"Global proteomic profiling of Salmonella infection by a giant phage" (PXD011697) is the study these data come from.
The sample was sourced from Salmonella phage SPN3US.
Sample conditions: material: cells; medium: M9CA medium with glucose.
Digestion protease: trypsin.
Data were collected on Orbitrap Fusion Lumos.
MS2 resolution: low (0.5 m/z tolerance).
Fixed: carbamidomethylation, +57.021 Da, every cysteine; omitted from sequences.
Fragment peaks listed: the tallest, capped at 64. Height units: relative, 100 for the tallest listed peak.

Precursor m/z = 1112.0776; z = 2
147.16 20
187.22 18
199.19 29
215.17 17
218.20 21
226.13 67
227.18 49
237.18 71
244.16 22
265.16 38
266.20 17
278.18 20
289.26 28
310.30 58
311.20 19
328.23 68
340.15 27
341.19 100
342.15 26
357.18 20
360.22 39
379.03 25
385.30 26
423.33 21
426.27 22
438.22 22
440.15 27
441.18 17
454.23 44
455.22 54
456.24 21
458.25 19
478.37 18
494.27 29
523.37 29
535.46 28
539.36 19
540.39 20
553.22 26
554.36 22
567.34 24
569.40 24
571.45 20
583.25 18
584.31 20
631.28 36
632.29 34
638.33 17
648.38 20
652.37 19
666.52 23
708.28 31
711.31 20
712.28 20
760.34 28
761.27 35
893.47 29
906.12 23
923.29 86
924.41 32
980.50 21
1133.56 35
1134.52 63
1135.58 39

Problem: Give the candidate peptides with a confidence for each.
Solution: IITIGSVVGTM(+15.99)GNAGQANYAAAK
Assignment confidence: confident, 99%

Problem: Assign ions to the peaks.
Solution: 147.16: y1+ | 199.19: a2+ | 218.20: y2+ | 289.26: y3+ | 310.30: b3-H2O+ | 328.23: b3+ | 360.22: y4+ | 423.33: b4-H2O+ | 523.37: y5+ | 567.34: b6-H2O+ | 666.52: b7-H2O+ | 708.28: y7+ | 893.47: y9+ | 1135.58: y12+

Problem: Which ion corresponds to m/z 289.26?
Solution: At m/z 289.26: y3+, corresponding to the last 3 residues (AAK), charge 1+.